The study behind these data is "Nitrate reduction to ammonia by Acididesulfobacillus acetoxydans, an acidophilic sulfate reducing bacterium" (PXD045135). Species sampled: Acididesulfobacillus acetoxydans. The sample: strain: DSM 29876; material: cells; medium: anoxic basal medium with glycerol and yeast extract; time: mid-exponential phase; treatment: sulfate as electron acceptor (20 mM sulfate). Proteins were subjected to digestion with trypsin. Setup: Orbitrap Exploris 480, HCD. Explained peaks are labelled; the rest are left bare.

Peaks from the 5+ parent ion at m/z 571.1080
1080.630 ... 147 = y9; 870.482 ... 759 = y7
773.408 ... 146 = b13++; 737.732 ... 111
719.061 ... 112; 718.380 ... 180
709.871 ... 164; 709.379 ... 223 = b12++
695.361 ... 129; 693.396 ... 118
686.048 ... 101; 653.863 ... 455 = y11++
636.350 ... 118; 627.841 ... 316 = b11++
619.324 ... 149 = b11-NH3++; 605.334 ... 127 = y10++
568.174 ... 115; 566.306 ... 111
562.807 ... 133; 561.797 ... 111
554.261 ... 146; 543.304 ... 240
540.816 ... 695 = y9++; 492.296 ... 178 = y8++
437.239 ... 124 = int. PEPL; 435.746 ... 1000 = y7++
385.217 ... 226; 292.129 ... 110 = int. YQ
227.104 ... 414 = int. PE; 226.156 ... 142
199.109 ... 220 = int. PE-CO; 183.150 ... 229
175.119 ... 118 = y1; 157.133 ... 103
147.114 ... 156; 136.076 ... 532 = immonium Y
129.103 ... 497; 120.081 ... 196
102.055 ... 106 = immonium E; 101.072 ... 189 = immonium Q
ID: ANEKVKDIIENYQPEPLPQDVQKR (confidence 0.90)
PTMs: none; Calculated mass: 2850.4876 Da; Mass error: +5.6 ppm; Intensity explained: 64%; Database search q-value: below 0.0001; Observed mass: 2850.504 Da; Residues whose order the peaks leave open: A1-N11, P18-K23